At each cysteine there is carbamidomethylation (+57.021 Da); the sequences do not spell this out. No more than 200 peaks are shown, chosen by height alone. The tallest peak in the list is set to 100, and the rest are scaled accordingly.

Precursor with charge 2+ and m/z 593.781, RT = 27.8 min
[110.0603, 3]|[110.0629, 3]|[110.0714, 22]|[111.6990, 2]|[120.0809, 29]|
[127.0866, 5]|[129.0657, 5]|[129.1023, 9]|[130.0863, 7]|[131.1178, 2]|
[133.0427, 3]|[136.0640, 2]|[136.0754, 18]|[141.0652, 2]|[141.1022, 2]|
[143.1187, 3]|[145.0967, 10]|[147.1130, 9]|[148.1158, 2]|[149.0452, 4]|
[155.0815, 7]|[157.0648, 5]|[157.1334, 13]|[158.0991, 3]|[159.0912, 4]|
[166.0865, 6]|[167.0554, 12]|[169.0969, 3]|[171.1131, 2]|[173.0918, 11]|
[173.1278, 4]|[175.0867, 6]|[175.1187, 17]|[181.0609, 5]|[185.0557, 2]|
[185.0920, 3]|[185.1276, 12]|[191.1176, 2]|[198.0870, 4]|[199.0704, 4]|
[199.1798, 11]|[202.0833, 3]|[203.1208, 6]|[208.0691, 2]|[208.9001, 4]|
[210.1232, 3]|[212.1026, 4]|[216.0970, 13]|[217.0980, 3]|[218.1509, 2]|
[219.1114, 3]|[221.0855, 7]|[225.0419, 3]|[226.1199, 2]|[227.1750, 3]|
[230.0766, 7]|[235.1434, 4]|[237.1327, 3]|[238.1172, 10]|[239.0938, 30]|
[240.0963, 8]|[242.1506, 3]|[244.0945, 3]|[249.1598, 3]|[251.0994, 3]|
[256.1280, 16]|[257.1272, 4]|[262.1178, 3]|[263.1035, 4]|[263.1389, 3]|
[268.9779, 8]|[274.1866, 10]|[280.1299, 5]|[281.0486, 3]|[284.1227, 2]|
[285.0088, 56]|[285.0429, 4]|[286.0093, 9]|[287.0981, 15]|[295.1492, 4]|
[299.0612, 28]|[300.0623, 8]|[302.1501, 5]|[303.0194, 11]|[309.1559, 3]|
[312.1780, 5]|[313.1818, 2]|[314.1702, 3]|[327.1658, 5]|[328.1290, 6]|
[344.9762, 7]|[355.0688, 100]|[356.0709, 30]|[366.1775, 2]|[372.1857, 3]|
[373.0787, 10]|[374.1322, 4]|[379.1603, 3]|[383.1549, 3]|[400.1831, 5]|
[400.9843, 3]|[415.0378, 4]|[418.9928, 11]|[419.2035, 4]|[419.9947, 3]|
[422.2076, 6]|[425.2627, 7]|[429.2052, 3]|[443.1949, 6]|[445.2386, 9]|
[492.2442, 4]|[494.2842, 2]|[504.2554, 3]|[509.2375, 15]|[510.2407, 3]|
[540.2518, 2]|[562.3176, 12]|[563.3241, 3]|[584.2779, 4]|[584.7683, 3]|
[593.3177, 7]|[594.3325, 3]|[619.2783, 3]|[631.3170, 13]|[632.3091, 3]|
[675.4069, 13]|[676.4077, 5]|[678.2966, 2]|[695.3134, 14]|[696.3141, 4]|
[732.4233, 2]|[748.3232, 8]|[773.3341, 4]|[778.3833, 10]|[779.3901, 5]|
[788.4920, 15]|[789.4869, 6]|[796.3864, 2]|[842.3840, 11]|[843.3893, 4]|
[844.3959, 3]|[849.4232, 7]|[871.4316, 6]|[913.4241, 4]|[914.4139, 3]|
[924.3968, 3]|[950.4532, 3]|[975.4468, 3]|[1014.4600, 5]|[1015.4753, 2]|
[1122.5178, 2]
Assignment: ATTAFWSGM[+15.9949]AK
Estimated probability: 99%
Close rivals: none
PTMs: oxidation on M9
Calculated monoisotopic mass: 1185.5488 Da
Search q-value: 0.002
Observed mass: 1185.547 Da
Termini: one end was not made by the enzyme
Ion assignments: Imm-F 120.08 | y1-18 129.10 | y1-17 130.09 | a2 145.10 | y1 147.11 | y1 M+1 148.12 | b2-18 155.08 | Imm-W 159.09 | b2 173.09 | y2 218.15 | b3-18 256.13 | b4-18 327.17 | y4 422.21 | y5-64 445.24 | b5 492.24 | y5 509.24 | y5 M+1 510.24 | parent-18(2+) 584.77 | y6-64 631.32 | y6-17 678.30 | y6 695.31 | y6 M+1 696.31 | y7-64 778.38 | y7-64 M+1 779.39 | y7 842.38 | y7 M+1 843.39 | y7 M+2 844.40 | y8-64 849.42 | y8 913.42 | y9 1014.46

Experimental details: Digested with trypsin. The fragmentation method was HCD, and the measurements were made on Q Exactive.